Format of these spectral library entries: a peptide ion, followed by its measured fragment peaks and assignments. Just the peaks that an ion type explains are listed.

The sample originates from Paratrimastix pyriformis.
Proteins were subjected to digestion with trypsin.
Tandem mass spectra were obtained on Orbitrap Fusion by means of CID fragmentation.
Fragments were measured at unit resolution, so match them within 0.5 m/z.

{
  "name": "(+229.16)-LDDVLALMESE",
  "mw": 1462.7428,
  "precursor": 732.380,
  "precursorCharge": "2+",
  "mz": [217.02, 235.20, 346.22, 364.21, 477.23, 495.10, 496.13, 608.24, 672.32, 679.21, 723.33, 785.42, 792.28, 856.43, 969.68, 970.83, 1100.63, 1101.45],
  "rel": [3, 6, 7, 14, 7, 50, 6, 22, 20, 14, 49, 17, 13, 47, 100, 7, 39, 5],
  "assignment": ["y2-H2O", "y2", "y3-H2O", "y3", "y4-H2O", "y4", "y4 M+1", "y5", "b4", "y6", "precursor-H2O(2+)", "b5", "y7", "b6", "b7", "b7 M+1", "b8", "b8 M+1"]
}
Estimated confidence: 99%

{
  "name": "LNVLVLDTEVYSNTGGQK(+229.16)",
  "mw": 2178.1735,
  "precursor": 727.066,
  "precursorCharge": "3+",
  "mz": [228.18, 327.24, 376.37, 440.33, 460.72, 504.36, 522.28, 539.31, 540.29, 542.50, 561.37, 592.06, 618.34, 619.34, 652.48, 653.41, 656.52, 706.81, 764.39, 781.77, 801.12, 820.79, 861.47, 870.56, 902.81, 927.14, 1096.63, 1097.63],
  "rel": [19, 42, 96, 27, 39, 34, 20, 70, 21, 95, 56, 29, 100, 32, 62, 26, 22, 40, 66, 83, 51, 46, 40, 33, 22, 22, 30, 26],
  "assignment": ["b2", "b3", "y1", "b4", "y7(2+)", "y2", "b5-NH3", "b5", "b5 M+1", "y8(2+)", "y3", "y9(2+)", "y4", "y4 M+1", "b6", "b6 M+1", "y10(2+)", "y11(2+)", "y12(2+)", "b14(2+)", "b15-H2O(2+)", "y13(2+)", "y14-H2O(2+)", "y14(2+)", "b17(2+)", "y15(2+)", "b10", "b10 M+1"]
}
Estimated confidence: 99%